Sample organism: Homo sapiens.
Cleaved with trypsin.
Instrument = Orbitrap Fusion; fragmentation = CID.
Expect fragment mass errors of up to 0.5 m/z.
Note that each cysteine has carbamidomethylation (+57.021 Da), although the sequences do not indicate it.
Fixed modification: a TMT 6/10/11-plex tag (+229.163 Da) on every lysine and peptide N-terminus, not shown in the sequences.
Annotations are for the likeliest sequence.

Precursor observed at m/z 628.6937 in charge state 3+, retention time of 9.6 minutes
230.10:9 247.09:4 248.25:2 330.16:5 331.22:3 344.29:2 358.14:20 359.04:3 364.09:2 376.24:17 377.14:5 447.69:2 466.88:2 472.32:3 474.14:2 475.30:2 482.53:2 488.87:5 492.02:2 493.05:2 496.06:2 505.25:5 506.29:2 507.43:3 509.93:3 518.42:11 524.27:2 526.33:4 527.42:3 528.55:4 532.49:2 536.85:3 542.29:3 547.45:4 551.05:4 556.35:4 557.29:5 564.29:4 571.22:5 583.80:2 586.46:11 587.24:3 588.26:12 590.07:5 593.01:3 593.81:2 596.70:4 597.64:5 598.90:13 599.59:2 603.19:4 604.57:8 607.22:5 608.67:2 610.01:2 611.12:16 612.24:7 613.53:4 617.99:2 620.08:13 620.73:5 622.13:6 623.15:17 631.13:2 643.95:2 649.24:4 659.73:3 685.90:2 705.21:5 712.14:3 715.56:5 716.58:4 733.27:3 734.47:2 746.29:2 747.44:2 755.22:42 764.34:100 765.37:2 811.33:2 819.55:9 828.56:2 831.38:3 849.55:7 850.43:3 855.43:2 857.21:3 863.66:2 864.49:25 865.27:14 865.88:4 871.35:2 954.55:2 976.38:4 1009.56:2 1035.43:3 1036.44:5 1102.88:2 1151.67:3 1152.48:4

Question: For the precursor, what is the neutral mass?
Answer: M = (m/z − 1.00728) × 3 = 1883.059 Da.

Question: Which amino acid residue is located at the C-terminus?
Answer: The residue is lysine (K).

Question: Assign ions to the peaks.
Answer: 376.24: y1 | 588.26: y3 | 1035.43: y7 | 518.42: y7²⁺ | 764.34: y12²⁺ | 358.14: b1 | 526.33: b3 | 849.55: b6 | 755.22: b12²⁺ | 864.49: y5-NH3 | 330.16: a1 | 359.04: b1 isotope | 377.14: y1 isotope | 850.43: b6 isotope

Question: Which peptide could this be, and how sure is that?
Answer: QPAVSHPGHRPDK [95%]